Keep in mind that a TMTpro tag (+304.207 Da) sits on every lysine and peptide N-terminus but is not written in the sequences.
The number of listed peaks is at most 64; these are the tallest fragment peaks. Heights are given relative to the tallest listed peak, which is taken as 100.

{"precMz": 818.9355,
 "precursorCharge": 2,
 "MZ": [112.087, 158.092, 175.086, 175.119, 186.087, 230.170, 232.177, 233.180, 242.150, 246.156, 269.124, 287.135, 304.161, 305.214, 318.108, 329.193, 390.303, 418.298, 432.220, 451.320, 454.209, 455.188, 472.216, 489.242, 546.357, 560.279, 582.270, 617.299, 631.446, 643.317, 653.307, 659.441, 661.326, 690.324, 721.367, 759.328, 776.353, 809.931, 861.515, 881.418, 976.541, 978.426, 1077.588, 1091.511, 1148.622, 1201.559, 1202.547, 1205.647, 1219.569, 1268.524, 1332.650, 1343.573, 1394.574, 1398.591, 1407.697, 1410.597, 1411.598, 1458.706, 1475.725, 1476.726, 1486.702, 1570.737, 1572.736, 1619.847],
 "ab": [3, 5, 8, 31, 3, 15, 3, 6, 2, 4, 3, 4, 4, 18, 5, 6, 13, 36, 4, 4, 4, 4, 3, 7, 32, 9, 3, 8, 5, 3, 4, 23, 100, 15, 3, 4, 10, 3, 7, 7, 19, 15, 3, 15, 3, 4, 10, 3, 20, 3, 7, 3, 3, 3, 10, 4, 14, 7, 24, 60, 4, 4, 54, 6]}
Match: LQIW(ox)DTAGQER
Estimated confidence: 0.40
Lower-ranked matches: LQLW(ox)DTAGQER (0.40)
Fragment assignments for the first candidate: 661.326 [y6]; 418.298 [b1]; 546.357 [b2]; 175.119 [y1]; 659.441 [b3]; 1219.569 [y10]; 976.541 [b5]; 305.214 [intact tag]; 978.426 [y8]; 1091.511 [y9]; 390.303 [a1]; 776.353 [y7]; 1202.547 [y10-NH3]; 560.279 [y5]; 861.515 [b4]; 489.242 [y4]; 631.446 [a3]; 158.092 [y1-NH3]; 318.108 [int. W(ox)D]; 759.328 [y7-NH3]; 432.220 [y3]; 1201.559 [y10-H2O]; 287.135 [y2-NH3]; 304.161 [y2]; 1077.588 [b6]; 1148.622 [b7]; 1205.647 [b8]; 472.216 [y4-NH3]; 643.317 [y6-H2O]; 809.931 [precursor-H2O 2+]; 112.087 [immonium R-NH3]; 186.087 [int. GQ]; 242.150 [int. QI]

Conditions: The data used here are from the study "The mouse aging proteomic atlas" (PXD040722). The biological material was derived from Mus musculus. The sample: strain: C57BL/6J; genotype: wild type; mixed in run: ages 6, 15, 24 and 30 months. Digestion of the proteins employed trypsin. Acquired on Orbitrap Fusion Lumos.